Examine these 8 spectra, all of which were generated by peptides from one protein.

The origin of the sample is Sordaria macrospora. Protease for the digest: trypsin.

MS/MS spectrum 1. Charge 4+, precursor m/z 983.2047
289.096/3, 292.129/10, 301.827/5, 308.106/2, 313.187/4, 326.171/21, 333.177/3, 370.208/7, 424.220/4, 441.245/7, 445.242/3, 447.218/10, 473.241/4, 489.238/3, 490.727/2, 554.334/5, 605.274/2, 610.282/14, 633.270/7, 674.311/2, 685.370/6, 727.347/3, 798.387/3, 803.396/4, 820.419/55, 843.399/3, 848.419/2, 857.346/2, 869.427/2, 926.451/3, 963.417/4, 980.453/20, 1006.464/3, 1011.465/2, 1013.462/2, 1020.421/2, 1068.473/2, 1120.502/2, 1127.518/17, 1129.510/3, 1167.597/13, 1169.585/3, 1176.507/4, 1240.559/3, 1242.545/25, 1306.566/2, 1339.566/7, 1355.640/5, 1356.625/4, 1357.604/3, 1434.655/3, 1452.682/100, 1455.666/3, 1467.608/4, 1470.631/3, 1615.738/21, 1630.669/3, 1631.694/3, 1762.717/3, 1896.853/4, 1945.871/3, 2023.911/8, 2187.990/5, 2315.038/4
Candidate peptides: {"LQQALMYYRPELDNC[+57.0215]QYQYPLDFC[+57.0215]PIYNADK": "very high, 99%"}
Fragment assignments:
289.096/3 <internal-C[+57.0215]Q>, 292.129/10 <internal-QY>, 301.827/5 <n/a>, 308.106/2 <internal-FC[+57.0215]>, 313.187/4 <internal-QAL>, 326.171/21 <internal-PLD>, 333.177/3 <y3>, 370.208/7 <b3>, 424.220/4 <b4-NH3>, 441.245/7 <b4>, 445.242/3 <n/a>, 447.218/10 <y4>, 473.241/4 <internal-PLDF>, 489.238/3 <n/a>, 490.727/2 <y8++>, 554.334/5 <b5>, 605.274/2 <n/a>, 610.282/14 <y5>, 633.270/7 <internal-PLDFC[+57.0215]>, 674.311/2 <internal-PIYNAD>, 685.370/6 <b6>, 727.347/3 <n/a>, 798.387/3 <n/a>, 803.396/4 <y7-NH3>, 820.419/55 <y7>, 843.399/3 <n/a>, 848.419/2 <n/a>, 857.346/2 <n/a>, 869.427/2 <n/a>, 926.451/3 <n/a>, 963.417/4 <y8-NH3>, 980.453/20 <y8>, 1006.464/3 <n/a>, 1011.465/2 <n/a>, 1013.462/2 <n/a>, 1020.421/2 <n/a>, 1068.473/2 <n/a>, 1120.502/2 <n/a>, 1127.518/17 <y9>, 1129.510/3 <n/a>, 1167.597/13 <b9>, 1169.585/3 <n/a>, 1176.507/4 <n/a>, 1240.559/3 <n/a>, 1242.545/25 <y10>, 1306.566/2 <n/a>, 1339.566/7 <n/a>, 1355.640/5 <y11>, 1356.625/4 <n/a>, 1357.604/3 <n/a>, 1434.655/3 <n/a>, 1452.682/100 <y12>, 1455.666/3 <n/a>, 1467.608/4 <n/a>, 1470.631/3 <n/a>, 1615.738/21 <y13>, 1630.669/3 <n/a>, 1631.694/3 <n/a>, 1762.717/3 <n/a>, 1896.853/4 <n/a>, 1945.871/3 <n/a>, 2023.911/8 <n/a>, 2187.990/5 <n/a>, 2315.038/4 <b18>

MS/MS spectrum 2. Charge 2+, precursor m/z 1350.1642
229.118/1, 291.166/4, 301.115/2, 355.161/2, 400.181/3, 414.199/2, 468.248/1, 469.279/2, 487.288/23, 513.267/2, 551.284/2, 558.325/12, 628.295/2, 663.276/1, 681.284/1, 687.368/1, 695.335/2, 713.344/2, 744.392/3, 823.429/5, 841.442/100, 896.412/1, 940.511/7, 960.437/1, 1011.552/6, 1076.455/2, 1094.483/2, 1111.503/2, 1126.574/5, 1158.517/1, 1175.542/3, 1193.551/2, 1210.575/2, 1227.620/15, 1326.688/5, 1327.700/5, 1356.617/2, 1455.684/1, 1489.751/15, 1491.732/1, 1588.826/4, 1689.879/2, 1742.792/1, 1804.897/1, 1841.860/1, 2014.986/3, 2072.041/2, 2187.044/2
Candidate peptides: {"IDANVDGPNNTVYVTDAVPGEAPVGSK": "very high, 99%"}
Fragment assignments:
229.118/1 <b2>, 291.166/4 <y3>, 301.115/2 <internal-DAN>, 355.161/2 <internal-PGEA>, 400.181/3 <internal-DANV>, 414.199/2 <b4>, 468.248/1 <n/a>, 469.279/2 <y5-H2O>, 487.288/23 <y5>, 513.267/2 <b5>, 551.284/2 <internal-PGEAPV>, 558.325/12 <y6>, 628.295/2 <b6>, 663.276/1 <n/a>, 681.284/1 <n/a>, 687.368/1 <y7>, 695.335/2 <n/a>, 713.344/2 <n/a>, 744.392/3 <y8>, 823.429/5 <y9-H2O>, 841.442/100 <y9>, 896.412/1 <b9>, 940.511/7 <y10>, 960.437/1 <n/a>, 1011.552/6 <y11>, 1076.455/2 <n/a>, 1094.483/2 <b11-NH3>, 1111.503/2 <b11>, 1126.574/5 <y12>, 1158.517/1 <n/a>, 1175.542/3 <n/a>, 1193.551/2 <b12-NH3>, 1210.575/2 <b12>, 1227.620/15 <y13>, 1326.688/5 <y14>, 1327.700/5 <y14 M+1>, 1356.617/2 <b13-NH3>, 1455.684/1 <b14-NH3>, 1489.751/15 <y15>, 1491.732/1 <n/a>, 1588.826/4 <y16>, 1689.879/2 <y17>, 1742.792/1 <b17-NH3>, 1804.897/1 <n/a>, 1841.860/1 <b18-NH3>, 2014.986/3 <y20>, 2072.041/2 <y21>, 2187.044/2 <y22>

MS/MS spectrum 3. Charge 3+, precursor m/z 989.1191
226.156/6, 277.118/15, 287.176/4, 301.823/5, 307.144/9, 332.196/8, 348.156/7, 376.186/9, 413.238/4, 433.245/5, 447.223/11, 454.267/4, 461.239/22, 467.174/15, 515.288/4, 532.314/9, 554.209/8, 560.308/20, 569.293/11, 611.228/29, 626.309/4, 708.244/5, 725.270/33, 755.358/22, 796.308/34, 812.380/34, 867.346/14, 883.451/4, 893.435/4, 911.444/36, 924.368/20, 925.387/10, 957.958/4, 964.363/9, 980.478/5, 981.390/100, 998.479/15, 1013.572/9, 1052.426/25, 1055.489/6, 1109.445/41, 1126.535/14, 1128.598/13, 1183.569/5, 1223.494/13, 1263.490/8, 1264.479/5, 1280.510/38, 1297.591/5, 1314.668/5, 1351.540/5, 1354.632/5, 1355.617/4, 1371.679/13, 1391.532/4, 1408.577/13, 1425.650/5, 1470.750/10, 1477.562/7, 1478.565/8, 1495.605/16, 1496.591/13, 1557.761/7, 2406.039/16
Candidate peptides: {"LAFEVPKEVDGEGVSGAGNGAGGAANGSC[+57.0215]C[+57.0215]K": "very high, 99%"}
Fragment assignments:
226.156/6 <internal-PK>, 277.118/15 <internal-FE>, 287.176/4 <n/a>, 301.823/5 <n/a>, 307.144/9 <y2>, 332.196/8 <b3>, 348.156/7 <internal-AFE>, 376.186/9 <internal-FEV>, 413.238/4 <n/a>, 433.245/5 <a4>, 447.223/11 <internal-AFEV>, 454.267/4 <internal-EVPK>, 461.239/22 <b4>, 467.174/15 <y3>, 515.288/4 <n/a>, 532.314/9 <a5>, 554.209/8 <y4>, 560.308/20 <b5>, 569.293/11 <internal-PKEVD>, 611.228/29 <y5>, 626.309/4 <n/a>, 708.244/5 <y6-NH3>, 725.270/33 <y6>, 755.358/22 <n/a>, 796.308/34 <y7>, 812.380/34 <n/a>, 867.346/14 <y8>, 883.451/4 <n/a>, 893.435/4 <n/a>, 911.444/36 <n/a>, 924.368/20 <y9>, 925.387/10 <n/a>, 957.958/4 <n/a>, 964.363/9 <y10-NH3>, 980.478/5 <n/a>, 981.390/100 <y10>, 998.479/15 <n/a>, 1013.572/9 <b9>, 1052.426/25 <y11>, 1055.489/6 <n/a>, 1109.445/41 <y12>, 1126.535/14 <n/a>, 1128.598/13 <b10>, 1183.569/5 <n/a>, 1223.494/13 <y13>, 1263.490/8 <y14-NH3>, 1264.479/5 <n/a>, 1280.510/38 <y14>, 1297.591/5 <n/a>, 1314.668/5 <b12>, 1351.540/5 <y15>, 1354.632/5 <n/a>, 1355.617/4 <n/a>, 1371.679/13 <b13>, 1391.532/4 <y16-NH3>, 1408.577/13 <y16>, 1425.650/5 <n/a>, 1470.750/10 <b14>, 1477.562/7 <n/a>, 1478.565/8 <y17-NH3>, 1495.605/16 <y17>, 1496.591/13 <n/a>, 1557.761/7 <b15>, 2406.039/16 <y26>

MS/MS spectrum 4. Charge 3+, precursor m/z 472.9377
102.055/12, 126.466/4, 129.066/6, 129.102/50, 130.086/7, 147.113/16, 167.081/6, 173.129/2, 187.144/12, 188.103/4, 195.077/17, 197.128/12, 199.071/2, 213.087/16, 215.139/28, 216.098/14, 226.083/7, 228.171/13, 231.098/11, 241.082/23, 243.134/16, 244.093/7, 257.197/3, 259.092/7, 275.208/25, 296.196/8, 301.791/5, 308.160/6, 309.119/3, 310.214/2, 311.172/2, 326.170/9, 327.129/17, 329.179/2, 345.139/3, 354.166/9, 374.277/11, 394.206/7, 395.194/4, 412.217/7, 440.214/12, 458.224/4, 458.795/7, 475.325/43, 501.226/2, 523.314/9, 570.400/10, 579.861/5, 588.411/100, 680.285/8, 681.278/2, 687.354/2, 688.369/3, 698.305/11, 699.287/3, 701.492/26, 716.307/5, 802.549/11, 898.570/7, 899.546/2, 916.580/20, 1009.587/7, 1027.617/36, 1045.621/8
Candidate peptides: {"EEIENTILTVKK": "very high, 99%"}
Fragment assignments:
102.055/12 <a1>, 126.466/4 <n/a>, 129.066/6 <n/a>, 129.102/50 <y1-H2O>, 130.086/7 <y1-NH3>, 147.113/16 <y1>, 167.081/6 <n/a>, 173.129/2 <n/a>, 187.144/12 <internal-TI-CO>, 188.103/4 <internal-NT-CO>, 195.077/17 <n/a>, 197.128/12 <internal-TI-H2O>, 199.071/2 <n/a>, 213.087/16 <n/a>, 215.139/28 <internal-TI>, 216.098/14 <internal-NT>, 226.083/7 <internal-EN-H2O>, 228.171/13 <internal-VK>, 231.098/11 <a2>, 241.082/23 <b2-H2O>, 243.134/16 <internal-EI>, 244.093/7 <internal-EN>, 257.197/3 <y2-H2O>, 259.092/7 <b2>, 275.208/25 <y2>, 296.196/8 <n/a>, 301.791/5 <n/a>, 308.160/6 <n/a>, 309.119/3 <n/a>, 310.214/2 <n/a>, 311.172/2 <n/a>, 326.170/9 <n/a>, 327.129/17 <internal-ENT-H2O>, 329.179/2 <n/a>, 345.139/3 <internal-ENT>, 354.166/9 <b3-H2O>, 374.277/11 <y3>, 394.206/7 <n/a>, 395.194/4 <n/a>, 412.217/7 <n/a>, 440.214/12 <n/a>, 458.224/4 <internal-IENT>, 458.795/7 <y8++>, 475.325/43 <y4>, 501.226/2 <b4>, 523.314/9 <y9++>, 570.400/10 <y5-H2O>, 579.861/5 <y10++>, 588.411/100 <y5>, 680.285/8 <n/a>, 681.278/2 <n/a>, 687.354/2 <n/a>, 688.369/3 <n/a>, 698.305/11 <b6-H2O>, 699.287/3 <b6-NH3>, 701.492/26 <y6>, 716.307/5 <b6>, 802.549/11 <y7>, 898.570/7 <y8-H2O>, 899.546/2 <y8-NH3>, 916.580/20 <y8>, 1009.587/7 <n/a>, 1027.617/36 <y9-H2O>, 1045.621/8 <y9>

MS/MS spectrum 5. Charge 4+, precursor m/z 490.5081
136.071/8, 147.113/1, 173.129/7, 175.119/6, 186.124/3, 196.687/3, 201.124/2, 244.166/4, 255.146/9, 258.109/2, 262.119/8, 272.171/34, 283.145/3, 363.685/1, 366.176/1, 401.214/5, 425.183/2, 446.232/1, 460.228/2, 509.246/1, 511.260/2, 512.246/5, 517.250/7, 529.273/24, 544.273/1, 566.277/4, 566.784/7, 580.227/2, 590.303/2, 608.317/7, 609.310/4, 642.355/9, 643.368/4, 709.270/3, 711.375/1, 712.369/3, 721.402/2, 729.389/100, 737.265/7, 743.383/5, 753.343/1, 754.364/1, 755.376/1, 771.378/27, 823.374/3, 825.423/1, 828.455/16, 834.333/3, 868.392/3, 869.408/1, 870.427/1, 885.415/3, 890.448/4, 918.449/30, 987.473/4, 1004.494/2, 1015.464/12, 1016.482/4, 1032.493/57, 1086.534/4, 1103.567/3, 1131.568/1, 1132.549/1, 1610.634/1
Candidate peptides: {"KAHGDVYFNVVSLQEPR": "very high, 99%"}
Fragment assignments:
136.071/8 <n/a>, 147.113/1 <n/a>, 173.129/7 <internal-SL-CO>, 175.119/6 <y1>, 186.124/3 <n/a>, 196.687/3 <n/a>, 201.124/2 <internal-SL>, 244.166/4 <n/a>, 255.146/9 <y2-NH3>, 258.109/2 <internal-QE>, 262.119/8 <internal-FN>, 272.171/34 <y2>, 283.145/3 <n/a>, 363.685/1 <n/a>, 366.176/1 <n/a>, 401.214/5 <y3>, 425.183/2 <internal-YFN>, 446.232/1 <n/a>, 460.228/2 <n/a>, 509.246/1 <b5>, 511.260/2 <y4-H2O>, 512.246/5 <y4-NH3>, 517.250/7 <n/a>, 529.273/24 <y4>, 544.273/1 <n/a>, 566.277/4 <b10++>, 566.784/7 <n/a>, 580.227/2 <n/a>, 590.303/2 <b6-H2O>, 608.317/7 <b6>, 609.310/4 <n/a>, 642.355/9 <y5>, 643.368/4 <n/a>, 709.270/3 <n/a>, 711.375/1 <y6-H2O>, 712.369/3 <y6-NH3>, 721.402/2 <n/a>, 729.389/100 <y6>, 737.265/7 <n/a>, 743.383/5 <a7>, 753.343/1 <n/a>, 754.364/1 <n/a>, 755.376/1 <n/a>, 771.378/27 <b7>, 823.374/3 <n/a>, 825.423/1 <n/a>, 828.455/16 <y7>, 834.333/3 <n/a>, 868.392/3 <n/a>, 869.408/1 <n/a>, 870.427/1 <n/a>, 885.415/3 <n/a>, 890.448/4 <a8>, 918.449/30 <b8>, 987.473/4 <n/a>, 1004.494/2 <a9>, 1015.464/12 <b9-NH3>, 1016.482/4 <n/a>, 1032.493/57 <b9>, 1086.534/4 <n/a>, 1103.567/3 <a10>, 1131.568/1 <b10>, 1132.549/1 <n/a>, 1610.634/1 <n/a>

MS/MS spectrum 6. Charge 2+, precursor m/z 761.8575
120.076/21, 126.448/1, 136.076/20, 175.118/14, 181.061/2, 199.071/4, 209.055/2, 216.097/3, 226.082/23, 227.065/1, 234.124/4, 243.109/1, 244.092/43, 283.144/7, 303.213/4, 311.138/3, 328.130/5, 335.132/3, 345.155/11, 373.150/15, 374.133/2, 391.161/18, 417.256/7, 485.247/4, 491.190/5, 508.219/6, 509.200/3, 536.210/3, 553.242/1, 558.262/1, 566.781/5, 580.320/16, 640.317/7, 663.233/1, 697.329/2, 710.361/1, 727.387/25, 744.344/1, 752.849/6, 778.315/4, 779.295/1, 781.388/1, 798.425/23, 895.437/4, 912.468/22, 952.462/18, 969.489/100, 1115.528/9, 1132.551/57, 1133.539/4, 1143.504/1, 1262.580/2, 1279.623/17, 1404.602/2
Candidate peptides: {"ENFYGNAFYNKR": "very high, 99%"}
Fragment assignments:
120.076/21 <n/a>, 126.448/1 <n/a>, 136.076/20 <Y immonium>, 175.118/14 <y1>, 181.061/2 <n/a>, 199.071/4 <n/a>, 209.055/2 <n/a>, 216.097/3 <a2>, 226.082/23 <b2-H2O>, 227.065/1 <b2-NH3>, 234.124/4 <n/a>, 243.109/1 <internal-GNA>, 244.092/43 <b2>, 283.144/7 <internal-FY-CO>, 303.213/4 <y2>, 311.138/3 <internal-FY>, 328.130/5 <n/a>, 335.132/3 <internal-YGN>, 345.155/11 <n/a>, 373.150/15 <b3-H2O>, 374.133/2 <b3-NH3>, 391.161/18 <b3>, 417.256/7 <y3>, 485.247/4 <y8++>, 491.190/5 <n/a>, 508.219/6 <n/a>, 509.200/3 <n/a>, 536.210/3 <b4-H2O>, 553.242/1 <n/a>, 558.262/1 <y9-NH3++>, 566.781/5 <y9++>, 580.320/16 <y4>, 640.317/7 <y10++>, 663.233/1 <n/a>, 697.329/2 <y11++>, 710.361/1 <y5-NH3>, 727.387/25 <y5>, 744.344/1 <n/a>, 752.849/6 <p-H2O++>, 778.315/4 <b7-H2O>, 779.295/1 <b7-NH3>, 781.388/1 <n/a>, 798.425/23 <y6>, 895.437/4 <y7-NH3>, 912.468/22 <y7>, 952.462/18 <y8-NH3>, 969.489/100 <y8>, 1115.528/9 <y9-NH3>, 1132.551/57 <y9>, 1133.539/4 <n/a>, 1143.504/1 <n/a>, 1262.580/2 <n/a>, 1279.623/17 <y10>, 1404.602/2 <n/a>

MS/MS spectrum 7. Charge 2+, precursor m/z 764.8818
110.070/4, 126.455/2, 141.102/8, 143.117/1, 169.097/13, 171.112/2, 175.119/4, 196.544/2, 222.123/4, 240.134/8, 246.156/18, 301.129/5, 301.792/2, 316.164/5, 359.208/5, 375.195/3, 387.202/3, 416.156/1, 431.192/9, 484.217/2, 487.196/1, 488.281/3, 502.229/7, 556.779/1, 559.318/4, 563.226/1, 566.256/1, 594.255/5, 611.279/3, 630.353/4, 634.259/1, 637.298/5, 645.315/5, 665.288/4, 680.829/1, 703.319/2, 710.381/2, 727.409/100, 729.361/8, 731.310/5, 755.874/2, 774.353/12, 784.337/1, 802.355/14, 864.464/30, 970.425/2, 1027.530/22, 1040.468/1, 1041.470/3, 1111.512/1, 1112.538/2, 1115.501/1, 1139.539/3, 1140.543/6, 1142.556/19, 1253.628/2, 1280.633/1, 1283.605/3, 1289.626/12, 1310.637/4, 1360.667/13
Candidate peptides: {"APAFDYHPAAIEAR": "very high, 99%"}
Fragment assignments:
110.070/4 <H immonium>, 126.455/2 <n/a>, 141.102/8 <a2>, 143.117/1 <n/a>, 169.097/13 <b2>, 171.112/2 <n/a>, 175.119/4 <y1>, 196.544/2 <n/a>, 222.123/4 <b3-H2O>, 240.134/8 <b3>, 246.156/18 <y2>, 301.129/5 <internal-YH>, 301.792/2 <n/a>, 316.164/5 <internal-PAF>, 359.208/5 <a4>, 375.195/3 <y3>, 387.202/3 <b4>, 416.156/1 <internal-DYH>, 431.192/9 <internal-PAFD>, 484.217/2 <b5-H2O>, 487.196/1 <n/a>, 488.281/3 <y4>, 502.229/7 <b5>, 556.779/1 <n/a>, 559.318/4 <y5>, 563.226/1 <internal-FDYH>, 566.256/1 <n/a>, 594.255/5 <internal-PAFDY>, 611.279/3 <n/a>, 630.353/4 <y6>, 634.259/1 <n/a>, 637.298/5 <a6>, 645.315/5 <y11++>, 665.288/4 <b6>, 680.829/1 <y12++>, 703.319/2 <n/a>, 710.381/2 <y7-NH3>, 727.409/100 <y7>, 729.361/8 <y13++>, 731.310/5 <internal-PAFDYH>, 755.874/2 <p-H2O++>, 774.353/12 <a7>, 784.337/1 <b7-H2O>, 802.355/14 <b7>, 864.464/30 <y8>, 970.425/2 <n/a>, 1027.530/22 <y9>, 1040.468/1 <n/a>, 1041.470/3 <b10>, 1111.512/1 <n/a>, 1112.538/2 <n/a>, 1115.501/1 <n/a>, 1139.539/3 <n/a>, 1140.543/6 <n/a>, 1142.556/19 <y10>, 1253.628/2 <n/a>, 1280.633/1 <n/a>, 1283.605/3 <b12>, 1289.626/12 <y11>, 1310.637/4 <n/a>, 1360.667/13 <y12>

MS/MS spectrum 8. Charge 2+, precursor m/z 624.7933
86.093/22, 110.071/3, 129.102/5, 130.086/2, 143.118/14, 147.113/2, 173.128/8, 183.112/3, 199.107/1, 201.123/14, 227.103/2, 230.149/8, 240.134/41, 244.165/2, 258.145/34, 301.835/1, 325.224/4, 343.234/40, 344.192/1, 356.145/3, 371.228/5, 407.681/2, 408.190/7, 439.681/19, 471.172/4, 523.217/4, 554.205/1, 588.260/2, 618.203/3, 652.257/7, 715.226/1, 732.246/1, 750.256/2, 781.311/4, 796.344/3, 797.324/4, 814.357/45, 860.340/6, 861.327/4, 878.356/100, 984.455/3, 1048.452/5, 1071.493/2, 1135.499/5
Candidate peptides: {"ISGIPEEDM[+15.9949]NK": "very high, 99%"}
Fragment assignments:
86.093/22 <n/a>, 110.071/3 <n/a>, 129.102/5 <y1-H2O>, 130.086/2 <y1-NH3>, 143.118/14 <n/a>, 147.113/2 <y1>, 173.128/8 <a2>, 183.112/3 <b2-H2O>, 199.107/1 <internal-PE-CO>, 201.123/14 <b2>, 227.103/2 <internal-PE>, 230.149/8 <a3>, 240.134/41 <b3-H2O>, 244.165/2 <n/a>, 258.145/34 <b3>, 301.835/1 <n/a>, 325.224/4 <n/a>, 343.234/40 <a4>, 344.192/1 <y3-CH4SO>, 356.145/3 <internal-PEE>, 371.228/5 <b4>, 407.681/2 <y7-CH4SO++>, 408.190/7 <y3>, 439.681/19 <y7++>, 471.172/4 <internal-PEED>, 523.217/4 <y4>, 554.205/1 <n/a>, 588.260/2 <y5-CH4SO>, 618.203/3 <internal-PEEDM[+15.9949]>, 652.257/7 <y5>, 715.226/1 <n/a>, 732.246/1 <internal-PEEDM[+15.9949]N>, 750.256/2 <n/a>, 781.311/4 <n/a>, 796.344/3 <n/a>, 797.324/4 <n/a>, 814.357/45 <y7-CH4SO>, 860.340/6 <y7-H2O>, 861.327/4 <y7-NH3>, 878.356/100 <y7>, 984.455/3 <y9-CH4SO>, 1048.452/5 <y9>, 1071.493/2 <y10-CH4SO>, 1135.499/5 <y10>

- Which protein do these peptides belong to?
  Amine oxidase (SMACR_00731, A0A8S9A3S4).

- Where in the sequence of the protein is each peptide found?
  EEIENTILTVKK (18-29), KAHGDVYFNVVSLQEPR (29-45), ISGIPEEDMNK (126-136), LQQALMYYRPELDNCQYQYPLDFCPIYNADK (156-186), APAFDYHPAAIEAR (204-217), IDANVDGPNNTVYVTDAVPGEAPVGSK (447-473), ENFYGNAFYNKR (474-485), LAFEVPKEVDGEGVSGAGNGAGGAANGSCCK (668-698).

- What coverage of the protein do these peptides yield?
  154 of its 702 residues (22%).